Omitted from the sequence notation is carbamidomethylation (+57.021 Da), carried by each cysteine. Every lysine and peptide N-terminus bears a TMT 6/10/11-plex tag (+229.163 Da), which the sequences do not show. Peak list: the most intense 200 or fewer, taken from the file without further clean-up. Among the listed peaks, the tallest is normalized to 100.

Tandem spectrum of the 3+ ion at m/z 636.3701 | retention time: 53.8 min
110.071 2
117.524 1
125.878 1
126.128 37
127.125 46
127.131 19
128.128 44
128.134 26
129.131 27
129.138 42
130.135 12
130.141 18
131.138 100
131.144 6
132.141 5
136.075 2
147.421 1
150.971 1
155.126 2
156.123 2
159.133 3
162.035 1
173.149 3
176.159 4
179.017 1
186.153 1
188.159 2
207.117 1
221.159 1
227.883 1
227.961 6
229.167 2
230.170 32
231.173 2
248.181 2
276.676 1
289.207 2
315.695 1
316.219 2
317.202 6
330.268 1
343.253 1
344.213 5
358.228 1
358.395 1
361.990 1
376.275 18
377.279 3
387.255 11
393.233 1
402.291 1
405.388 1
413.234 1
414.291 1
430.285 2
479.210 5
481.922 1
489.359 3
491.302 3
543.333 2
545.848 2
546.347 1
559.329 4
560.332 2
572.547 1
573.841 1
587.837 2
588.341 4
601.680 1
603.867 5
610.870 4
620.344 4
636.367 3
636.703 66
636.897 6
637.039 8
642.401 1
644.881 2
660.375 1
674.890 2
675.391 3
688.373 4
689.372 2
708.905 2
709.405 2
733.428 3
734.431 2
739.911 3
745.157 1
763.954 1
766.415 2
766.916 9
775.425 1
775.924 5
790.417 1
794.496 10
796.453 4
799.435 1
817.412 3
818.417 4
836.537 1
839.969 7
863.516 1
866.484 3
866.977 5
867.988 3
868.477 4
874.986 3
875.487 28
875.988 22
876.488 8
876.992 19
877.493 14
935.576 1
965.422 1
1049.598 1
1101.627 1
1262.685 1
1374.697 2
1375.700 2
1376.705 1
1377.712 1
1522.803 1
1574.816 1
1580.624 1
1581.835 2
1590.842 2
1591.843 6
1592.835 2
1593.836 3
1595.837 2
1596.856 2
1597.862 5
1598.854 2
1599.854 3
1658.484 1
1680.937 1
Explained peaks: 376.28 = y1; 491.30 = y2; 620.34 = y3; 733.43 = y4; 545.85 = y5^2; 674.89 = y7^2; 317.20 = b1; 430.29 = b2; 559.33 = b3; 688.37 = b4; 817.41 = b5; 587.84 = b6^2; 708.91 = b8^2; 766.42 = b9^2; 289.21 = a1; 402.29 = a2; 660.38 = a4; 636.37 = parent^3; 230.17 = cleaved tag; 126.13 = reporter ion; 127.13 = reporter ion; 127.13 = reporter ion; 128.13 = reporter ion; 128.13 = reporter ion; 129.13 = reporter ion; 129.14 = reporter ion; 130.14 = reporter ion; 130.14 = reporter ion; 131.14 = reporter ion; 131.14 = reporter ion; 132.14 = reporter ion iso1; 231.17 = cleaved tag iso1; 377.28 = y1 iso1; 546.35 = y5^2 iso1; 560.33 = b3 iso1; 675.39 = y7^2 iso1; 689.37 = b4 iso1; 709.41 = b8^2 iso1; 734.43 = y4 iso1
ID: SIEEEKLEDK
Probability: 99%
Alternative assignments: none in contention
Modifications: only the fixed ones | Molecular formula: C75[13C]12H146N15[15N]3O28 | Precursor mass error: +0.9 ppm | Share of listed intensity explained: 57% | Cleavages seen: 9 of 9 | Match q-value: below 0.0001 | Protein: Stretchin-Mlck, isoform U (Strn-Mlck, A0A0B4KG35) | Residues whose order the peaks leave open: none

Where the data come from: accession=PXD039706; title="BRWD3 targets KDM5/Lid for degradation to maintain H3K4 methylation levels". The sample was obtained from Drosophila melanogaster. Sample details: material: embryos; time: 18-24 h after egg laying; extract: anti-HA immunoprecipitation; mixed conditions: BRWD3-HA IP and Oregon-R control IP, 3 replicates each. Proteins were subjected to digestion with trypsin. Instrument and fragmentation method: Orbitrap Fusion, HCD.